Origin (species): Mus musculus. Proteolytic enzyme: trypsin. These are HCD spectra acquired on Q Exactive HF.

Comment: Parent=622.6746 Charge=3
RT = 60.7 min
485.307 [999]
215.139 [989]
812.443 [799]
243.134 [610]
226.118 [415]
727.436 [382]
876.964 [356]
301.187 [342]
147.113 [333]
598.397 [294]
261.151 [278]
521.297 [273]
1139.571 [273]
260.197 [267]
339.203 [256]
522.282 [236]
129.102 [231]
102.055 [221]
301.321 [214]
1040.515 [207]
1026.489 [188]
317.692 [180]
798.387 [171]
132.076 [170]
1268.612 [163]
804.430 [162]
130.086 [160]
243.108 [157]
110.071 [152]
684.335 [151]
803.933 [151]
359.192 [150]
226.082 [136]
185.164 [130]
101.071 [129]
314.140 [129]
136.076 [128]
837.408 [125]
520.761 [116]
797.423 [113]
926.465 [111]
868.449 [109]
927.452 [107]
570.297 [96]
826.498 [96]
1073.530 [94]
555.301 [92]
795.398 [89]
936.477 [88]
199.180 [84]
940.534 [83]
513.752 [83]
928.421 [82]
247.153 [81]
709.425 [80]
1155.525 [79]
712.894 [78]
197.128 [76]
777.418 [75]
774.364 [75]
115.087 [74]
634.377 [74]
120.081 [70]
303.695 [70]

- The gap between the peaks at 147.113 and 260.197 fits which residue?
  The observed gap, 113.084, agrees with the residue mass of leucine or isoleucine (L/I), 113.084.

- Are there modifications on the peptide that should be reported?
  No modifications to list.

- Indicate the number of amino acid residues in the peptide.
  A total of 16 residues.

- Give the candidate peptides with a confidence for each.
  LEAQRAQENVELPQLK (confidence 0.99)

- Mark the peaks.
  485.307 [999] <y4>
215.139 [989] <a2>
812.443 [799] <y14++>
243.134 [610] <b2>
226.118 [415] <int(PQ)>
727.436 [382] <y6>
876.964 [356] <y15++>
301.187 [342] <n/a>
147.113 [333] <y1>
598.397 [294] <y5>
261.151 [278] <n/a>
521.297 [273] <n/a>
1139.571 [273] <b10>
260.197 [267] <y2>
339.203 [256] <int(LPQ)>
522.282 [236] <n/a>
129.102 [231] <y1-H2O>
102.055 [221] <imm. E>
301.321 [214] <n/a>
1040.515 [207] <b9>
1026.489 [188] <n/a>
317.692 [180] <n/a>
798.387 [171] <n/a>
132.076 [170] <n/a>
1268.612 [163] <b11>
804.430 [162] <y14-NH3++ M+1>
130.086 [160] <y1-NH3>
243.108 [157] <n/a>
110.071 [152] <n/a>
684.335 [151] <n/a>
803.933 [151] <y14-NH3++>
359.192 [150] <n/a>
226.082 [136] <n/a>
185.164 [130] <n/a>
101.071 [129] <imm. Q>
314.140 [129] <n/a>
136.076 [128] <n/a>
837.408 [125] <n/a>
520.761 [116] <b9++>
797.423 [113] <b7>
926.465 [111] <b8>
868.449 [109] <y15-NH3++>
927.452 [107] <n/a>
570.297 [96] <b10++>
826.498 [96] <y7>
1073.530 [94] <n/a>
555.301 [92] <n/a>
795.398 [89] <b14-NH3++>
936.477 [88] <n/a>
199.180 [84] <n/a>
940.534 [83] <y8>
513.752 [83] <n/a>
928.421 [82] <n/a>
247.153 [81] <n/a>
709.425 [80] <y6-H2O>
1155.525 [79] <n/a>
712.894 [78] <y12++>
197.128 [76] <n/a>
777.418 [75] <n/a>
774.364 [75] <n/a>
115.087 [74] <n/a>
634.377 [74] <n/a>
120.081 [70] <n/a>
303.695 [70] <n/a>

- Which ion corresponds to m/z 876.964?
  m/z 876.964 = y15++; the last 15 residues (EAQRAQENVELPQLK), charge 2+.